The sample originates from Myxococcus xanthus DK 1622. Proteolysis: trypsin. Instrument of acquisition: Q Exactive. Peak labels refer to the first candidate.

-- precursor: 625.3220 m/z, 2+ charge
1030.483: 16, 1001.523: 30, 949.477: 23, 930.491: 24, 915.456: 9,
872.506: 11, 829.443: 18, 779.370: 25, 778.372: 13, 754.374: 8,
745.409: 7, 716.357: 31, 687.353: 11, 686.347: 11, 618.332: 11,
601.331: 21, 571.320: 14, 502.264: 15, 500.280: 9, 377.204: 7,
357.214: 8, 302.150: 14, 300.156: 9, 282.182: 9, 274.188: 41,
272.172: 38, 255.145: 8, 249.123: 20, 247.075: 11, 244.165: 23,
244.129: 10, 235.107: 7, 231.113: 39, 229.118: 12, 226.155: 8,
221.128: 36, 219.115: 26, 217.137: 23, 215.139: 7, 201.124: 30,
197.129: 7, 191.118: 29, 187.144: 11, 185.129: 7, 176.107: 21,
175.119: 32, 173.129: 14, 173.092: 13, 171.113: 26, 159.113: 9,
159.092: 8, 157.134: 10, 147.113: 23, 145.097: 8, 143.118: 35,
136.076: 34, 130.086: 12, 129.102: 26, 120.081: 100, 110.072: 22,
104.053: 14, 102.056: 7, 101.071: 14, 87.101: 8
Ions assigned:
175.119	y1 +R
272.172	y2 +P
502.264	y4 +TE
601.331	y5 +V
716.357	y6 +D
829.443	y7 +L
930.491	y8 +T
1001.523	y9 +A
249.123	b2 +FT
255.145	y2-NH3
231.113	b2-H2O
302.150	b3-H2O
221.128	a2
102.056	imm. E
120.081	imm. F
Interpretation: FTATLDVTEPR
Conf.: 90%
Modified residues: none
Intensity explained: 37%
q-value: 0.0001
From protein: Uncharacterized protein (MXAN_1493, Q1DC78)
Protein positions: 102-112
Neutral mass: 1248.629 Da
Residues the ladder does not order: F1-T2, T8-E9